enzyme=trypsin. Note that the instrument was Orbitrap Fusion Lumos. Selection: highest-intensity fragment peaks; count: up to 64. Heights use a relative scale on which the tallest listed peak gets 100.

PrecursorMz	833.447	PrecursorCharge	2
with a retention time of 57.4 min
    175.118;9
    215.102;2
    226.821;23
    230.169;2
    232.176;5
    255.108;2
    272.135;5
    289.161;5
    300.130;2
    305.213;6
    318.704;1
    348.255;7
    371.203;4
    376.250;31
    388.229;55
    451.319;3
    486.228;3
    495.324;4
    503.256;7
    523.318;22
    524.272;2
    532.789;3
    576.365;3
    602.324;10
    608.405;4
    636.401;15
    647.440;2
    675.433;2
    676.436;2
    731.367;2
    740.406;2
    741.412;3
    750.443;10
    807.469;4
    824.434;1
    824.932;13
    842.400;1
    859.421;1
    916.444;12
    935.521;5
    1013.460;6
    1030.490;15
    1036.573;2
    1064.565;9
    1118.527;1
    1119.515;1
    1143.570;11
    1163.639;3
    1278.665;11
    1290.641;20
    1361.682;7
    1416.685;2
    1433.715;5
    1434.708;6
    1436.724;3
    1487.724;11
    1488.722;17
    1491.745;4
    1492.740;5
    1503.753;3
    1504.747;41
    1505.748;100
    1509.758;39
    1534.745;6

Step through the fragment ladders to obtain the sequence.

Given a precursor m/z of 833.447 and a charge of 2+, the neutral mass equals 1664.879 Da.

The y ions, taken from the C-terminus, build up from water plus a proton (19.018):
y1 175.118: +156.100 = R
y2 289.161: +114.043 = N
y3 388.229: +99.068 = V
y4 503.256: +115.027 = D
y5 602.324: +99.068 = V
y6 731.367: +129.043 = E
y7 859.421: +128.054 = Q
y8 916.444: +57.023 = G
y9 1030.490: +114.046 = N
y10 1143.570: +113.080 = L/I
y11 1290.641: +147.071 = F
Subtracting the last y ion from MH+: 375.25 = A with the terminal +304.21

b series, read from the N-terminus, beginning at a proton (1.007):
b1 376.250: +375.243 = A with the terminal +304.21
b2 523.318: +147.068 = F
b3 636.401: +113.083 = L/I
b4 750.443: +114.042 = N
b5 807.469: +57.026 = G
b6 935.521: +128.052 = Q
b7 1064.565: +129.044 = E
b8 1163.639: +99.074 = V
b9 1278.665: +115.026 = D
MH+ - H2O - last b ion: 369.21 = an open gap

[TMTpro]-AFINGQEVDVNR matches; calculated mass 1664.881 Da. These steps cannot tell L from I.

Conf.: confident
Peak assignments:
175.118 → y1
215.102 → internal-VD
272.135 → y2-NH3
289.161 → y2
300.130 → internal-NGQ
305.213 → cleaved tag
348.255 → a1
371.203 → y3-NH3
376.250 → b1
388.229 → y3
486.228 → y4-NH3
495.324 → a2
503.256 → y4
523.318 → b2
602.324 → y5
608.405 → a3
636.401 → b3
731.367 → y6
750.443 → b4
807.469 → b5
824.434 → p-H2O(2+)
824.932 → p-NH3(2+)
842.400 → y7-NH3
859.421 → y7
916.444 → y8
935.521 → b6
1013.460 → y9-NH3
1030.490 → y9
1036.573 → a7
1064.565 → b7
1143.570 → y10
1163.639 → b8
1278.665 → b9
1290.641 → y11